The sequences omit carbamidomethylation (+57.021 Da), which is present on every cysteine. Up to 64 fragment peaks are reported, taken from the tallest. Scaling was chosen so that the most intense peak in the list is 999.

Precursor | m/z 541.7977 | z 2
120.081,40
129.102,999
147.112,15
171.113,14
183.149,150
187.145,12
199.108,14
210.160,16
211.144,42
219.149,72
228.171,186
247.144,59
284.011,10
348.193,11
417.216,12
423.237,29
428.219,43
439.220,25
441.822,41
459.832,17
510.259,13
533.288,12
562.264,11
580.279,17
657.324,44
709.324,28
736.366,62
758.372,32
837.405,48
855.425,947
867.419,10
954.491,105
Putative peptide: KVPTFAYEK (confidence 0.99)
PTMs: none
Molecular formula: C52H79N11O14
Protein: Fer3-like protein (FERD3L, Q96RJ6)
Taxon: Homo sapiens
Marked peaks:
120.081,40 "imm(F)"
129.102,999 "y1-H2O"
147.112,15 "y1"
171.113,14 "int PT-CO"
183.149,150 "?"
187.145,12 "?"
199.108,14 "int PT"
210.160,16 "b2-H2O"
211.144,42 "b2-NH3"
219.149,72 "?"
228.171,186 "b2"
247.144,59 "?"
284.011,10 "?"
348.193,11 "?"
417.216,12 "int PTFA"
423.237,29 "?"
428.219,43 "y7(2+)"
439.220,25 "y3"
441.822,41 "?"
459.832,17 "?"
510.259,13 "y4"
533.288,12 "parent-NH3(2+)"
562.264,11 "?"
580.279,17 "int PTFAY"
657.324,44 "y5"
709.324,28 "int PTFAYE"
736.366,62 "?"
758.372,32 "y6"
837.405,48 "y7-H2O"
855.425,947 "y7"
867.419,10 "?"
954.491,105 "y8"

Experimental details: Organism: Homo sapiens. Proteins were digested with trypsin. Spectra were acquired by HCD fragmentation.